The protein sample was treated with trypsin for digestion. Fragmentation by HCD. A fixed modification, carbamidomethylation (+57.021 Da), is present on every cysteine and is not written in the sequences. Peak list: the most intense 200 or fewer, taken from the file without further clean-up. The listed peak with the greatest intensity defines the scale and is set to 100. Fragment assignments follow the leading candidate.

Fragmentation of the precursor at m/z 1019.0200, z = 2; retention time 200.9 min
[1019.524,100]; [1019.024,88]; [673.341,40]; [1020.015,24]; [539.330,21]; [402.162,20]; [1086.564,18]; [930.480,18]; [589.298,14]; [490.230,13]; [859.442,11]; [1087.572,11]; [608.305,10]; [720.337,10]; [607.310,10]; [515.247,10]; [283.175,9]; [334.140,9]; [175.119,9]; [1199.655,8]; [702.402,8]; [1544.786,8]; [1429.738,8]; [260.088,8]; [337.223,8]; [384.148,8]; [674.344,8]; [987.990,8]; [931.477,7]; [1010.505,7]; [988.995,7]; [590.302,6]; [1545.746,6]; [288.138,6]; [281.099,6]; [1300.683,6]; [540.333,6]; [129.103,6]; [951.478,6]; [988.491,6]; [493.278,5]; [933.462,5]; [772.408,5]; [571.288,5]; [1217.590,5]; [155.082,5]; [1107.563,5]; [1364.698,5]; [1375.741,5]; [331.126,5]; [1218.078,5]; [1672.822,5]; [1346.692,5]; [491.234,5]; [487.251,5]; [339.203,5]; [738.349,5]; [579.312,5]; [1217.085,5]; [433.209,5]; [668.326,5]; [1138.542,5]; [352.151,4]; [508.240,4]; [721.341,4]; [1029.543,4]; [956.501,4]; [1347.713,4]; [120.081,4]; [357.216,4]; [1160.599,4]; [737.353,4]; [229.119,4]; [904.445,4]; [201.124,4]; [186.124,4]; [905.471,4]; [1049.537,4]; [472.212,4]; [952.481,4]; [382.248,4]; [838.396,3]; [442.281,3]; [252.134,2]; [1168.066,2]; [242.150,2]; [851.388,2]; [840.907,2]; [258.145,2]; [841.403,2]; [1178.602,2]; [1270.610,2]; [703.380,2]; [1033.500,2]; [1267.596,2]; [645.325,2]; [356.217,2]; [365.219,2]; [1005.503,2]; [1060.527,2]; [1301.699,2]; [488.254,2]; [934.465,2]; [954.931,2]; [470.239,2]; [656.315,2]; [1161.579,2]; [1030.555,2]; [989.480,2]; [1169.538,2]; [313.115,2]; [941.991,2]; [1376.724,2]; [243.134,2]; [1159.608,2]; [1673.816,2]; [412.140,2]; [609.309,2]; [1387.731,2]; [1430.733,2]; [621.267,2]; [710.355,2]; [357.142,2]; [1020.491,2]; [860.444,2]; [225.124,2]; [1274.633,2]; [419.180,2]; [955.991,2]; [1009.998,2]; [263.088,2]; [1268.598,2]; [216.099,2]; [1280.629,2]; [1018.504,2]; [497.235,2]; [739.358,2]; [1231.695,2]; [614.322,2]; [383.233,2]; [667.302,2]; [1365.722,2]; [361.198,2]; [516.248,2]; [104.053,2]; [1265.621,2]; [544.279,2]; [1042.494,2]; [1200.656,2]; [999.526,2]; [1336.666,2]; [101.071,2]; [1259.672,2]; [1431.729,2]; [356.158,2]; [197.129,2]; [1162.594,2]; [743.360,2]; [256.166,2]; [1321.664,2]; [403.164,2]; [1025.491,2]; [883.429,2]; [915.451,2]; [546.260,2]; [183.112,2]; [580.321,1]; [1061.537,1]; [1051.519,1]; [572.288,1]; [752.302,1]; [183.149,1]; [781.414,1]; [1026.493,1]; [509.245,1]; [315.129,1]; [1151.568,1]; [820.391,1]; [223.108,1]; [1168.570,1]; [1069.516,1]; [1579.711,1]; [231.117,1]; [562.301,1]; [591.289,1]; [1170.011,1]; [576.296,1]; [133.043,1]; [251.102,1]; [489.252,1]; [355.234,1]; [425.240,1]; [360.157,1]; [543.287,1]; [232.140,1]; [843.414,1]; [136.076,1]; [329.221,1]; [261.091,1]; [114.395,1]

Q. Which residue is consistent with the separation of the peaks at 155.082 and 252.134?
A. The spacing comes out at 97.052. That corresponds to proline (P), residue mass 97.053.

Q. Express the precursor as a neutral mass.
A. 2036.025 Da, the result of (m/z minus 1.00728) times 2.

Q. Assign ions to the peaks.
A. [(1019.524, "precursor^2+ M+1"), (1019.024, "precursor^2+"), (673.341, "y5"), (1086.564, "y10"), (930.480, "y8"), (859.442, "y7"), (1087.572, "y10 M+1"), (608.305, "b6"), (175.119, "y1"), (1199.655, "y11"), (1544.786, "y14"), (1429.738, "y13"), (337.223, "a4"), (674.344, "y5 M+1"), (931.477, "y8 M+1"), (1010.505, "precursor-NH3^2+"), (1300.683, "y12"), (951.478, "b9"), (493.278, "b5"), (933.462, "b9-H2O"), (772.408, "y6"), (155.082, "b2"), (1107.563, "b11"), (1364.698, "b14"), (1672.822, "y15"), (1346.692, "b14-H2O"), (339.203, "internal PLQ"), (1029.543, "y9"), (357.216, "internal VASV"), (1160.599, "b12-H2O"), (737.353, "b7"), (952.481, "b9 M+1"), (838.396, "b8"), (252.134, "b3"), (258.145, "internal VAS"), (1178.602, "b12"), (365.219, "b4"), (934.465, "b9-H2O M+1"), (656.315, "y5-NH3"), (1161.579, "b12-NH3"), (1030.555, "y9 M+1"), (941.991, "y17^2+"), (1673.816, "y15 M+1"), (609.309, "b6 M+1"), (1430.733, "y13 M+1"), (860.444, "y7 M+1"), (361.198, "y2"), (1265.621, "b13"), (1200.656, "y11 M+1"), (101.071, "Q immonium"), (1431.729, "y13 M+2"), (820.391, "b8-H2O"), (591.289, "b6-NH3"), (576.296, "y4")]

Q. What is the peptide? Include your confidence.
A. PGPLQDETLGVASVPSQWR
Probability: 0.99

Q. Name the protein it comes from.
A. Cytoplasmic dynein 2 intermediate chain 2 (DYNC2I2, Q96EX3), residues 35 to 53.

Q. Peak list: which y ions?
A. y1, y2, y4, y5, y6, y7, y8, y9, y10, y11, y12, y13, y14, y15 and y17.

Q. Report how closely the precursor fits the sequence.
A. Theory gives m/z 1019.0236; the error is then -3.6 ppm.

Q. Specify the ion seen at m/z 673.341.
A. m/z 673.341 = y5; the last 5 residues (PSQWR), charge 1+.